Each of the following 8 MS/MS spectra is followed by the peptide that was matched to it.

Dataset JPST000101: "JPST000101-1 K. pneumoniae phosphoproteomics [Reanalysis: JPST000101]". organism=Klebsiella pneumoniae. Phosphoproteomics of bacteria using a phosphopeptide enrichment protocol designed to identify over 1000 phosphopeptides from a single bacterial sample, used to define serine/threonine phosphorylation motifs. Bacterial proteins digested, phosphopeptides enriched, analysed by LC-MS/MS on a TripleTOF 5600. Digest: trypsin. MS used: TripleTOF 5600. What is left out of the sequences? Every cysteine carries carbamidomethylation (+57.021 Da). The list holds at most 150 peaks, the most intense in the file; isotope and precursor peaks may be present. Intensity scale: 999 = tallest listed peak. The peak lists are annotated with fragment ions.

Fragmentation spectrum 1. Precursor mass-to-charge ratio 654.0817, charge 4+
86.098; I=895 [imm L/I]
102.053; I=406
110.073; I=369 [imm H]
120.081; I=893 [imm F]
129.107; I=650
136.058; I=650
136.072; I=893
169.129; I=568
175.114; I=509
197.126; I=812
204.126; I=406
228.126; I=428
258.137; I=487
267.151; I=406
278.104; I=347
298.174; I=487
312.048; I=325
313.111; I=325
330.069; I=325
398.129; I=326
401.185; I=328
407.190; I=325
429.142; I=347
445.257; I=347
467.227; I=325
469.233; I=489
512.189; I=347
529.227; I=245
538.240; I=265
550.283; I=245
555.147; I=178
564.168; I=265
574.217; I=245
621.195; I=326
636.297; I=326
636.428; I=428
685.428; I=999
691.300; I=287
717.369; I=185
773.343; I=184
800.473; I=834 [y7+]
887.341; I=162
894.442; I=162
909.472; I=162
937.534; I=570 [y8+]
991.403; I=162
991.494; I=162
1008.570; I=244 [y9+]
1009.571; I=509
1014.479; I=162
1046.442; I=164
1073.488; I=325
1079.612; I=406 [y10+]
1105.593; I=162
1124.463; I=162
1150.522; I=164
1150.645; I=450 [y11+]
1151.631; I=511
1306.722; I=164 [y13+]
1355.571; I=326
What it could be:
1. GVTPVFFDSQNDGVAAAHDAVNLLR (probable, 90%)

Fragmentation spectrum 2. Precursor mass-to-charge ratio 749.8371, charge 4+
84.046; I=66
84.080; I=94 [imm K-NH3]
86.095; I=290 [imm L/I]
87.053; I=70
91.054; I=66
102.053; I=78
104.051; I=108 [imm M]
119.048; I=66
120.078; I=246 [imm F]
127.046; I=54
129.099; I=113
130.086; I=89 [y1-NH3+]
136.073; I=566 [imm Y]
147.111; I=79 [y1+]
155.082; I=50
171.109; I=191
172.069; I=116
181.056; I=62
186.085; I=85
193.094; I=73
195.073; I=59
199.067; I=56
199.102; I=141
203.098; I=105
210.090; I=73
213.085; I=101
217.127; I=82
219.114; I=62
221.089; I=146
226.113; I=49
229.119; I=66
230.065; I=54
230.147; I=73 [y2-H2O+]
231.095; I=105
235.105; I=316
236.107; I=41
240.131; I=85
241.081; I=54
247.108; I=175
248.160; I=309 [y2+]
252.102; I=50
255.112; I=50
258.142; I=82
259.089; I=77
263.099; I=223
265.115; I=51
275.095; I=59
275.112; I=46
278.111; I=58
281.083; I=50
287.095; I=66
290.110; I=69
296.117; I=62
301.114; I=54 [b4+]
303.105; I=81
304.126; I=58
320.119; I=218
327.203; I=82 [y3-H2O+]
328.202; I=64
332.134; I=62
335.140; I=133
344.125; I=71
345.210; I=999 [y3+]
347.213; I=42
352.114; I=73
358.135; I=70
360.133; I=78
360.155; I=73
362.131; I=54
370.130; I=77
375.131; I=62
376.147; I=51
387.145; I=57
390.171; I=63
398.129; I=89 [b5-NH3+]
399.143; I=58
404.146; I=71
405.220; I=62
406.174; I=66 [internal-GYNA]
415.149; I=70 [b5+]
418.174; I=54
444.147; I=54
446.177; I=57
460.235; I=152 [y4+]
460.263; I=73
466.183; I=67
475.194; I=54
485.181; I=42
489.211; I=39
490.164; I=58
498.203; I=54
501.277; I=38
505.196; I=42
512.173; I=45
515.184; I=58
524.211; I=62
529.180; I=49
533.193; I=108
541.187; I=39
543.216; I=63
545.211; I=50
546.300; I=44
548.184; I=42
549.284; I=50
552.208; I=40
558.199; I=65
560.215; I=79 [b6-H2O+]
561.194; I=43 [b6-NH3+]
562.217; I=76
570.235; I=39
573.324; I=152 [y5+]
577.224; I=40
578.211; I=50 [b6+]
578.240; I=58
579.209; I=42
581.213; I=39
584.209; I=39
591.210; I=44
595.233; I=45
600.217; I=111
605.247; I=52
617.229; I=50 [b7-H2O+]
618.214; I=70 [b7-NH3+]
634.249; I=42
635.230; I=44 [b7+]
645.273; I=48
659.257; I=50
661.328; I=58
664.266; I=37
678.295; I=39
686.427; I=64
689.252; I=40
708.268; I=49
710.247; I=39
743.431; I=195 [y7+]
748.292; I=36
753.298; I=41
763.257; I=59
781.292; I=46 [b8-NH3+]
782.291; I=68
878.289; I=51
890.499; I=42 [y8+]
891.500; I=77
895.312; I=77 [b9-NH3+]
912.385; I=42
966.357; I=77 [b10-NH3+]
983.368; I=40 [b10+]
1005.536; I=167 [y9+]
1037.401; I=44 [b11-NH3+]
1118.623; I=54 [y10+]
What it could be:
1. AGDGNYGYNAATEEYGNMIDFGILDPTK (probable, 90%)

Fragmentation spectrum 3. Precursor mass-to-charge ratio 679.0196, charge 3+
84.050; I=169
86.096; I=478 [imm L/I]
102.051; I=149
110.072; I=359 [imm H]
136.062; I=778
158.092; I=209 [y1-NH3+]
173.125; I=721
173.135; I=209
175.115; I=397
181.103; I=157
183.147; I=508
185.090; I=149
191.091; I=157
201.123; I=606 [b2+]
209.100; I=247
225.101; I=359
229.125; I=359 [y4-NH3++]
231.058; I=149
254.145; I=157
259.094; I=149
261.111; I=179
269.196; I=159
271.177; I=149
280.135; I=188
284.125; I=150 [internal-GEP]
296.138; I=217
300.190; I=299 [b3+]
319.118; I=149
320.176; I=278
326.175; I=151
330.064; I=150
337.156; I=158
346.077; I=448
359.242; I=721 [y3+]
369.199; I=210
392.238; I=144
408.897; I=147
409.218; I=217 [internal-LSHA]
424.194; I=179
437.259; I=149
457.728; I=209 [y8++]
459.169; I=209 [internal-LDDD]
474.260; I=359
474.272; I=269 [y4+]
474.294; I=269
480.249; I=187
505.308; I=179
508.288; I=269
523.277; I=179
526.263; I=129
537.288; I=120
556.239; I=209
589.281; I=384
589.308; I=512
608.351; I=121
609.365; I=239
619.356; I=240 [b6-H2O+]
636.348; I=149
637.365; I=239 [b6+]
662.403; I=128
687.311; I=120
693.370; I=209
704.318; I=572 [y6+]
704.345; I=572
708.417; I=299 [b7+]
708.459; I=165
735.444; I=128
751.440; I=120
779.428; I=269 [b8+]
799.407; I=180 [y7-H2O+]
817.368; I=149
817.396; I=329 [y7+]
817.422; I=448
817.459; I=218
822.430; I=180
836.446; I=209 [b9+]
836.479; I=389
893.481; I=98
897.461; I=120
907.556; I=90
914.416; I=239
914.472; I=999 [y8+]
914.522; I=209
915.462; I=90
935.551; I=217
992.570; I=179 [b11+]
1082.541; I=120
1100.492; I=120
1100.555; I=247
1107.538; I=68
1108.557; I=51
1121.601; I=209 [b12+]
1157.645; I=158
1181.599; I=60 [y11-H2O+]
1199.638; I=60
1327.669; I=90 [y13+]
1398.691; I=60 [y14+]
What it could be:
1. SLVLSHAAGVGEPLDDDLAR (confident, 99%)

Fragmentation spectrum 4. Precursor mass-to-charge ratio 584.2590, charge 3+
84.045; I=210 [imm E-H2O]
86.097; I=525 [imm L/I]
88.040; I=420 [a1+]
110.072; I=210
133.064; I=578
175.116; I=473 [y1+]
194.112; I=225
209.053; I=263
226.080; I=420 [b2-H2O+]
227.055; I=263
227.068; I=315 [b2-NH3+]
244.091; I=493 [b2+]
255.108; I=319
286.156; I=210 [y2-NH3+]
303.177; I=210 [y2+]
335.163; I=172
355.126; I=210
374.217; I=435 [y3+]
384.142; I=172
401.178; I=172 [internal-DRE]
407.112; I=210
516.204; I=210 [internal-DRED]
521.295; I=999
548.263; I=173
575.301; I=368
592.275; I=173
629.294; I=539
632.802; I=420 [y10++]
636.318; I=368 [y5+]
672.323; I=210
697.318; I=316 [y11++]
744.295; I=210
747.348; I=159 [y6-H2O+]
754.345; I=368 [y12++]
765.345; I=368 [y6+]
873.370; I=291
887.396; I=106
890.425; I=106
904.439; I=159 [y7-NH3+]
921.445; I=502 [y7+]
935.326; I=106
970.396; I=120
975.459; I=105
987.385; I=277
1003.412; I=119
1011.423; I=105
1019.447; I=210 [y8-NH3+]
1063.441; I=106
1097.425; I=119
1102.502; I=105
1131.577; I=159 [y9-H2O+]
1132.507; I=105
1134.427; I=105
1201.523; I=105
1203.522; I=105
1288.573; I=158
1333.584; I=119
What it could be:
1. DQNEDIDREDFAQR (confident, 99%)

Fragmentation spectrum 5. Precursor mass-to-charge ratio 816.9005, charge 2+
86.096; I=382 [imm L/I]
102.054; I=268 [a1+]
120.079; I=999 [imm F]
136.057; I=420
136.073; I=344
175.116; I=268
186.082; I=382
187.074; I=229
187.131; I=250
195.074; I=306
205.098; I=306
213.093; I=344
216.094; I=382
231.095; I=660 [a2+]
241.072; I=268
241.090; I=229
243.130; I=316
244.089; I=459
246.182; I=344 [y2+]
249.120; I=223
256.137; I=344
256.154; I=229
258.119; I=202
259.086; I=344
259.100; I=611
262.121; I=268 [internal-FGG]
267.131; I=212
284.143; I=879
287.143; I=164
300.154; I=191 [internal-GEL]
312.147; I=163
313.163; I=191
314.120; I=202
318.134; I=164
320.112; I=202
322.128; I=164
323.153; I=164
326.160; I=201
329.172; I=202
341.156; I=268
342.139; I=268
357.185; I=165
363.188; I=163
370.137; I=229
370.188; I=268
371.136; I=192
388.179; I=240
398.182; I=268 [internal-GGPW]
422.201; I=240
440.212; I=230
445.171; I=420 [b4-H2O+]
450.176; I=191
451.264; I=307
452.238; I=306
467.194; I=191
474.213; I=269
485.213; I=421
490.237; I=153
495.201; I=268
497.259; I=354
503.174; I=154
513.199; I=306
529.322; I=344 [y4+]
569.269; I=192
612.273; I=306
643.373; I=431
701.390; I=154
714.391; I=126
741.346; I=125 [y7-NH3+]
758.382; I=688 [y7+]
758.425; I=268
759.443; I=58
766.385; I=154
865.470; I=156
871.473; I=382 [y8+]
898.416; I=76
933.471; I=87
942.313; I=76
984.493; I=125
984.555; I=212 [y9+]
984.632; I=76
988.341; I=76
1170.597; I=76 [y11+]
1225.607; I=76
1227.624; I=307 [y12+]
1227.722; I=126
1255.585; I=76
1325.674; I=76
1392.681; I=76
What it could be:
1. EEFGGELIDGGPWVK (confident, 99%)

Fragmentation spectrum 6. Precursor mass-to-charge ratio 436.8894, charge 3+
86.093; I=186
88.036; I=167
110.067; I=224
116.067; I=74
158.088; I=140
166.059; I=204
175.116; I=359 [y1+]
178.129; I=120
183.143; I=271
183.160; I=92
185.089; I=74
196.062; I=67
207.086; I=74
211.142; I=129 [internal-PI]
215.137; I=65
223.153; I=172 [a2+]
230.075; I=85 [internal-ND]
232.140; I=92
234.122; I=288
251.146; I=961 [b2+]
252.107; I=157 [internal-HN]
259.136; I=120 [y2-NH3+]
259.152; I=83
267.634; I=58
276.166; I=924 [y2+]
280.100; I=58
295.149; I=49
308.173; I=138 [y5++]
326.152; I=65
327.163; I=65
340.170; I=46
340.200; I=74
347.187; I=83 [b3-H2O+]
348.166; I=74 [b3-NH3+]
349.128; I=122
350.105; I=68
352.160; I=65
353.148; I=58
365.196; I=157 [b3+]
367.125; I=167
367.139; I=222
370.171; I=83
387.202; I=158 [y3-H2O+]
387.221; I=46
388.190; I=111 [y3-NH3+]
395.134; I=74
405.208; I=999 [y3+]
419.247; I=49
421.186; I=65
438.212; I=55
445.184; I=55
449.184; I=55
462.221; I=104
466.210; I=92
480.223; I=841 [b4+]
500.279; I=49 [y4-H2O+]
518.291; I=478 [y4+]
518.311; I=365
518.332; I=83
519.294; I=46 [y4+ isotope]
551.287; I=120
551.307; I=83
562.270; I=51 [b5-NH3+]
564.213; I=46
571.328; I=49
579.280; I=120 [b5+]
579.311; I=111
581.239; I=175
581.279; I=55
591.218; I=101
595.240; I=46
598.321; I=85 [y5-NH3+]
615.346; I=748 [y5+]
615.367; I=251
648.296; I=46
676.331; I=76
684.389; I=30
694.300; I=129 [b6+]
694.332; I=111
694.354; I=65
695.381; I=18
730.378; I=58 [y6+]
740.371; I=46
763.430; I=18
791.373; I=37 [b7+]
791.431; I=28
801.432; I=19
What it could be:
1. LHNDVDPIETR (confident, 99%)

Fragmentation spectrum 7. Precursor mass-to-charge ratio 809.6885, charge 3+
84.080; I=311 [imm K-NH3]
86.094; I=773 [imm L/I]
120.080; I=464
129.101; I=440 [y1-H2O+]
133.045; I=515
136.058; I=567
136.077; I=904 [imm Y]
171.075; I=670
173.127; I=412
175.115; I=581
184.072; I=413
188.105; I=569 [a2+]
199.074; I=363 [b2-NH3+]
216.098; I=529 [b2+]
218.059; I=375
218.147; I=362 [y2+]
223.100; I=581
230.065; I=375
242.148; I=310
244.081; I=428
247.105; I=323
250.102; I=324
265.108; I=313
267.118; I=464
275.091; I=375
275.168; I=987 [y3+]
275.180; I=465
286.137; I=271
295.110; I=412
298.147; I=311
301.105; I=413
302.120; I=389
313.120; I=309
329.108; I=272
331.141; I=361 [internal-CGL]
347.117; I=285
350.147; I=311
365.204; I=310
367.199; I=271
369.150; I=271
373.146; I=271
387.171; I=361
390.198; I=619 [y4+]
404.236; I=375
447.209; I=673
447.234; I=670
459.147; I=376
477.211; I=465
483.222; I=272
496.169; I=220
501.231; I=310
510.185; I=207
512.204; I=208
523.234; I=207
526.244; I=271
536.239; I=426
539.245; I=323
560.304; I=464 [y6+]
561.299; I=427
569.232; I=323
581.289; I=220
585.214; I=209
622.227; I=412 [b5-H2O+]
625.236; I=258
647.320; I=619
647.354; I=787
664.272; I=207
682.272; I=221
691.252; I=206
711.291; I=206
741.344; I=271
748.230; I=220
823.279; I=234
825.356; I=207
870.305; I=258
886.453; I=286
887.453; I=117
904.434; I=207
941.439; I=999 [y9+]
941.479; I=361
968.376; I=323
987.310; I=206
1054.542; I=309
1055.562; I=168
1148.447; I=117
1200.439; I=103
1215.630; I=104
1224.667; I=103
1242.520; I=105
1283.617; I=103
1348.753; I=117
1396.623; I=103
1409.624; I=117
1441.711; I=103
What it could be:
1. NTCTYCSVGCGLLMYSLGDGAK (probable, 90%)

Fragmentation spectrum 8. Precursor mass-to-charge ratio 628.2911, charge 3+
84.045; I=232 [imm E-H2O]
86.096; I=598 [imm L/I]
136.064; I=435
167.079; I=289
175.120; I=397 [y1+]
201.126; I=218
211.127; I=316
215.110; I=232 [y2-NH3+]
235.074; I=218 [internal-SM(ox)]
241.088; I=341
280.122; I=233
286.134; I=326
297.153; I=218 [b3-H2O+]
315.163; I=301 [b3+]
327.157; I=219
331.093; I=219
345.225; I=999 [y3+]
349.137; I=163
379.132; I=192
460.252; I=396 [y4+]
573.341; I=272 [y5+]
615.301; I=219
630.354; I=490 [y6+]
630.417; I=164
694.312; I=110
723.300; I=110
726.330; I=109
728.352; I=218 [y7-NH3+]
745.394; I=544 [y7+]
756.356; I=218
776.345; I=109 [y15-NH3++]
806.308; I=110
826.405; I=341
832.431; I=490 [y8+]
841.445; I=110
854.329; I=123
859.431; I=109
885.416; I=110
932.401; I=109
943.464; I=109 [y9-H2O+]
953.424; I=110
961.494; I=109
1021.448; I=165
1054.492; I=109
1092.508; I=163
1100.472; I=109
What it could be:
1. LNSM(ox)STGSQESDGIDLGR (probable, 90%)